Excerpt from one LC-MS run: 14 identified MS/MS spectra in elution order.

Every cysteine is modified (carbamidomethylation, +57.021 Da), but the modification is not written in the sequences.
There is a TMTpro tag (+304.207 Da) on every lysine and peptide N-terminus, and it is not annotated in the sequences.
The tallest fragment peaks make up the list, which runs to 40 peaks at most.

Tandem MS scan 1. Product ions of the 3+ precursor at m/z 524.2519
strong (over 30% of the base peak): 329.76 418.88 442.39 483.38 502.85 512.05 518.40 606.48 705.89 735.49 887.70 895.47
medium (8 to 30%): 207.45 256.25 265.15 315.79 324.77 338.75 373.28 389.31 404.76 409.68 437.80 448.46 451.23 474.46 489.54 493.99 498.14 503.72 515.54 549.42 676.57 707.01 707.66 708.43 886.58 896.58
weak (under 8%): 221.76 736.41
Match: HSFCEGCITR
How sure: 99%
Matched intensity: 61% | Bonds covered: 6 of 9 | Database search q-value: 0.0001
Peak identities:
518.40 → parent-H2O+++
895.47 → y7
606.48 → y5
735.49 → y6
512.05 → b6++
483.38 → b5++
442.39 → b1
502.85 → b6-H2O++
418.88 → b4++
338.75 → b3++
448.46 → y7++
676.57 → b3
474.46 → b5-H2O++
549.42 → y4
389.31 → y3
896.58 → y7 isotope
736.41 → y6 isotope
221.76 → b1++

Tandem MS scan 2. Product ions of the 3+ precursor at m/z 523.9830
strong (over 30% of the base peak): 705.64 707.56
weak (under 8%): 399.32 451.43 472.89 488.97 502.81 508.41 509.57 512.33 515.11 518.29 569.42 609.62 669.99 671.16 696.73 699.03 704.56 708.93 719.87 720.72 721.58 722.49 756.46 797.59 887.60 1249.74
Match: ARPGQFTGK
How sure: 90%
Matched intensity: 5% | Bonds covered: 2 of 8 | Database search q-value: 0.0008
Peak identities:
508.41 → y2
609.62 → y3
518.29 → parent-H2O+++

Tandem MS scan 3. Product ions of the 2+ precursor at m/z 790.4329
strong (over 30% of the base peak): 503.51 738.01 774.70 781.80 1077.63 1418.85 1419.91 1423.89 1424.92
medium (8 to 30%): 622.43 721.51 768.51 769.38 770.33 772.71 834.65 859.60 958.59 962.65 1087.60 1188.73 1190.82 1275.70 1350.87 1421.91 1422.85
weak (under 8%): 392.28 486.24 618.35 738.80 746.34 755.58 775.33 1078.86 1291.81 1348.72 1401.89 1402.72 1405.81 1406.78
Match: STEVLQDLTNR
How sure: 99%
Matched intensity: 40% | Bonds covered: 10 of 10 | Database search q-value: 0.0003
Peak identities:
1077.63 → b7
503.51 → y4
781.80 → parent-H2O++
721.51 → b4
958.59 → y8
1188.73 → y10
622.43 → b3
834.65 → b5
859.60 → y7
1190.82 → b8
962.65 → b6
1087.60 → y9
1291.81 → b9
392.28 → b1
618.35 → y5
746.34 → y6
486.24 → y4-NH3
1406.78 → b10 isotope
1405.81 → b10

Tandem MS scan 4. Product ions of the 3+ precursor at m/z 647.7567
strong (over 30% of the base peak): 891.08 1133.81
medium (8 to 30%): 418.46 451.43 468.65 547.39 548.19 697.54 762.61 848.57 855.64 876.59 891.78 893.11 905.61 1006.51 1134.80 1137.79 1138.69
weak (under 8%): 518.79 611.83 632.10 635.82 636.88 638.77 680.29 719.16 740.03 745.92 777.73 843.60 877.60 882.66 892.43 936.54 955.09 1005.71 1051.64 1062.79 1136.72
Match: KTPDILTLK
How sure: 95%
Matched intensity: 17% | Bonds covered: 3 of 8 | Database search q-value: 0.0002
Peak identities:
468.65 → b3++
547.39 → y2-NH3
891.78 → y5
451.43 → y1
1006.51 → y6

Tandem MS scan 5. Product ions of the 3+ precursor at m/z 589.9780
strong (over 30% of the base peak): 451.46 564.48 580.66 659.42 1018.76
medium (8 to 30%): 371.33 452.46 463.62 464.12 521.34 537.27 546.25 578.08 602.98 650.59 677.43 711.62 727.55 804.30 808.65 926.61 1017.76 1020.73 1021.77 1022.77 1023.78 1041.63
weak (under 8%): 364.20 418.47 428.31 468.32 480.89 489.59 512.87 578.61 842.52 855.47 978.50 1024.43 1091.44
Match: LCYNADFEK
How sure: 99%
Matched intensity: 53% | Bonds covered: 8 of 8 | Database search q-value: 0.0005
Peak identities:
451.46 → y1
659.42 → b8++
580.66 → y2
1041.63 → b6
521.34 → b6++
650.59 → b8-H2O++
727.55 → y3
464.12 → b5++
926.61 → b5
452.46 → y1 isotope
371.33 → b3++
855.47 → b4
418.47 → b1
578.61 → b2
428.31 → b4++
842.52 → y4

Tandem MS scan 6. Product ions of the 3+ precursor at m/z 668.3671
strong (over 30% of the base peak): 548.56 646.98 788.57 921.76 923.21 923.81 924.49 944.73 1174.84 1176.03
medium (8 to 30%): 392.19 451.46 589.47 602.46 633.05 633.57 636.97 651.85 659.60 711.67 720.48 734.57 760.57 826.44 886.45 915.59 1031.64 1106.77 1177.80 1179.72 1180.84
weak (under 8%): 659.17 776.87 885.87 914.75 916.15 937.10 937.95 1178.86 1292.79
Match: NRENVMEDFLK
How sure: 90%
Matched intensity: 23% | Bonds covered: 4 of 10 | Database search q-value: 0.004
Peak identities:
646.98 → b8++
451.46 → y1
711.67 → y3
1177.80 → b7
589.47 → b7++
720.48 → b9++
1031.64 → b6-NH3
826.44 → y4
1178.86 → b7 isotope
1292.79 → b8
776.87 → b10++

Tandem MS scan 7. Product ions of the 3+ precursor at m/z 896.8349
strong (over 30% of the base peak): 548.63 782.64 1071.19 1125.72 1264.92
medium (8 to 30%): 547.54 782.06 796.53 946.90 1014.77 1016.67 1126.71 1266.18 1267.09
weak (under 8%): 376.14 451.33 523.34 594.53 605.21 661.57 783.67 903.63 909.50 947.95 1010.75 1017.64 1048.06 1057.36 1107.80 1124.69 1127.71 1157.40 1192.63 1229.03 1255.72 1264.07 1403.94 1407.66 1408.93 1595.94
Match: AFASDITDPEEDKIPK
How sure: 99%
Matched intensity: 74% | Bonds covered: 12 of 15 | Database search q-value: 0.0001
Peak identities:
782.64 → y8++
1125.72 → b8
1071.19 → b14++
548.63 → y2
1014.77 → b13++
796.53 → b5
547.54 → y4++
1126.71 → b8 isotope
946.90 → y11++
1048.06 → y13++
661.57 → y3
1157.40 → y15++
1010.75 → b7
1595.94 → b12
523.34 → b2
605.21 → y5++
594.53 → b3
1107.80 → b8-H2O
451.33 → y1
909.50 → b6

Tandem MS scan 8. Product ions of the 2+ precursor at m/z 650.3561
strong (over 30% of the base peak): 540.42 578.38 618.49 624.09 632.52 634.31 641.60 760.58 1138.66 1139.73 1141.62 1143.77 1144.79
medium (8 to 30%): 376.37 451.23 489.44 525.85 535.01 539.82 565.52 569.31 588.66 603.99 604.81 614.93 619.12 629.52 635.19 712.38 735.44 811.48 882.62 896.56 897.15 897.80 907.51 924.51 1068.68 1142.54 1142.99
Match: ALVGDFMSR
How sure: 98%
Matched intensity: 32% | Bonds covered: 4 of 8 | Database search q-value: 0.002
Peak identities:
540.42 → y4
760.58 → b5
641.60 → parent-H2O++
924.51 → y8
712.38 → y6
376.37 → b1
588.66 → b3
489.44 → b2
811.48 → y7
907.51 → y8-NH3 or b6

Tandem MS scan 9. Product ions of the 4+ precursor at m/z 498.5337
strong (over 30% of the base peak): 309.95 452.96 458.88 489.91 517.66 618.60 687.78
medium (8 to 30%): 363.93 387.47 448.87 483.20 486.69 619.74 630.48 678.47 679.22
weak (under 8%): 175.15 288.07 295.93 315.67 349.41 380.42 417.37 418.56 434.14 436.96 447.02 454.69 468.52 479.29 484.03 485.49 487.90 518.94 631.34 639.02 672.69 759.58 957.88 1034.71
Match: LVTPGYVPTEQDVLR
How sure: 99%
Matched intensity: 48% | Bonds covered: 9 of 14 | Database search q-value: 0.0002
Peak identities:
687.78 → y12++
618.60 → b3
309.95 → b3++
517.66 → b2
678.47 → y12-H2O++
619.74 → b3 isotope
630.48 → y5
387.47 → y3
479.29 → y8++
418.56 → b1
485.49 → y4-NH3
672.69 → b10-H2O++
639.02 → y11++
1034.71 → b7
380.42 → y6++
759.58 → y6
175.15 → y1

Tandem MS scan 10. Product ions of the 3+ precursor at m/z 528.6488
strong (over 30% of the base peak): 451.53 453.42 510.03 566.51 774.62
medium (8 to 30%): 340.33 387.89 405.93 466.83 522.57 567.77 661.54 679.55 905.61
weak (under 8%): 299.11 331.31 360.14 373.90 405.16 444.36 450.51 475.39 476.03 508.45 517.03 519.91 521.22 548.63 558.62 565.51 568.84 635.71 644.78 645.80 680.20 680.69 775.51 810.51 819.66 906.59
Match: LENLMLDK
How sure: 85%
Also possible: something unlisted (prob. 15%)
Matched intensity: 84% | Bonds covered: 5 of 7
Peak identities:
510.03 → b6++
566.51 → y2
453.42 → b5++
451.53 → y1
774.62 → b4
679.55 → y3
387.89 → b4++
905.61 → b5
567.77 → b7++
340.33 → y3++
405.93 → y4++
661.54 → b3
775.51 → b4 isotope
906.59 → b5 isotope
810.51 → y4
444.36 → b5-H2O++

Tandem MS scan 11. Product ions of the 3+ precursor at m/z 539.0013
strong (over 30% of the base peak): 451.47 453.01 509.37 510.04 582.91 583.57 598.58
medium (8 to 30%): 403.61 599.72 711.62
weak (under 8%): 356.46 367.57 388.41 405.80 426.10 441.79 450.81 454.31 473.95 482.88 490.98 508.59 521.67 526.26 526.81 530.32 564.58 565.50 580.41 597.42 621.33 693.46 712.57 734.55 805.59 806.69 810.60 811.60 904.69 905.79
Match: MGAGIAVLFK
How sure: 99%
Matched intensity: 73% | Bonds covered: 6 of 9 | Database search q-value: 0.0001
Peak identities:
453.01 → b7++
509.37 → b8++
598.58 → y2
451.47 → y1
582.91 → b9++
599.72 → y2 isotope
403.61 → b6++
711.62 → y3
904.69 → b7
712.57 → y3 isotope
805.59 → b6
356.46 → y3++
905.79 → b7 isotope
564.58 → b3
806.69 → b6 isotope
734.55 → b5
565.50 → b3 isotope

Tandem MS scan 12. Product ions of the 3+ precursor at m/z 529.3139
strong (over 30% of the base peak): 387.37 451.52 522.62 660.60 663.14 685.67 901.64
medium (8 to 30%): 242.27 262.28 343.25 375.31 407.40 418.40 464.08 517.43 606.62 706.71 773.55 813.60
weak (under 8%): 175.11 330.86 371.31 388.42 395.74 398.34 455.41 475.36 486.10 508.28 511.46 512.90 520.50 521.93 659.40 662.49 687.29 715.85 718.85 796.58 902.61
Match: LLELQYFISR
How sure: 99%
Matched intensity: 86% | Bonds covered: 8 of 9 | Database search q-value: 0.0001
Peak identities:
660.60 → b3
685.67 → y5
387.37 → b4++
522.62 → y4
451.52 → b5++
901.64 → b5
663.14 → b8++
606.62 → b7++
464.08 → y7++
375.31 → y3
813.60 → y6
773.55 → b4
262.28 → y2
407.40 → y6++
343.25 → y5++
706.71 → b9++
418.40 → b1
398.34 → y6-H2O++
796.58 → y6-NH3
175.11 → y1
902.61 → b5 isotope

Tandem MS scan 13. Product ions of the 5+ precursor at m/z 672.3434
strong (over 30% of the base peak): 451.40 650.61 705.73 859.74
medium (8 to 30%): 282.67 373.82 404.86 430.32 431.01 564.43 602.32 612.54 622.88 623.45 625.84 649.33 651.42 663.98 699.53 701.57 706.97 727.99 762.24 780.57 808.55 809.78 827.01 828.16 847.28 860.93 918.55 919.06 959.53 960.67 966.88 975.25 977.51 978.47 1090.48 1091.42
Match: SQEPLPDDDEEFELPEFVEPFLK
How sure: 90%
Matched intensity: 41% | Bonds covered: 8 of 22 | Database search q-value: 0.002
Peak identities:
705.73 → y9++
451.40 → y1
859.74 → b5
649.33 → b3
808.55 → y4
404.86 → y4++
762.24 → y10++
975.25 → b14++
780.57 → b11++
918.55 → b13++
564.43 → y2

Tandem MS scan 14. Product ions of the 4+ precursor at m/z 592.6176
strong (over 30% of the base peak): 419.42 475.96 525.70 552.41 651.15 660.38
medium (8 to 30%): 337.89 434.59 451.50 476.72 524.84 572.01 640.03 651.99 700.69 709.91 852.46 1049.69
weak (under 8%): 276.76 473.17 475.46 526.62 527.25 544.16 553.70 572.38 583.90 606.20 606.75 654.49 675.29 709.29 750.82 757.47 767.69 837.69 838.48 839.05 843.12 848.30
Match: GALQYLVPILTQTLTK
How sure: 90%
Matched intensity: 73% | Bonds covered: 7 of 15 | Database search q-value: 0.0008
Peak identities:
660.38 → y9++
525.70 → b7++
475.96 → b6++
651.15 → y9-H2O++
552.41 → y2
419.42 → b5++
451.50 → y1
709.91 → y10++
852.46 → b13++
1049.69 → b7
700.69 → y10-H2O++
337.89 → b4++
276.76 → y2++
837.69 → b5
843.12 → b13-H2O++

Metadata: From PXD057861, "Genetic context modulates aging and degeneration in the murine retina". The sample comes from Mus musculus. Proteomics part of a multi-omics study of retinal aging across nine genetically diverse mouse strains (C57BL/6J, 129S1/SvImJ, NZO/HlLtJ, WSB/EiJ, CAST/EiJ, PWK/PhJ, NOD/ShiLtJ, A/J, BALB/cJ) at 4, 12 and 18+ months in both sexes. Retinal samples were randomized into TMTpro 16-plex multiplexes with a pooled carrier channel, so each run mixes strains and ages. Digestion enzyme: trypsin. Acquisition details: instrument Orbitrap Eclipse, fragmentation CID. Fragment m/z values are accurate only to about 0.5.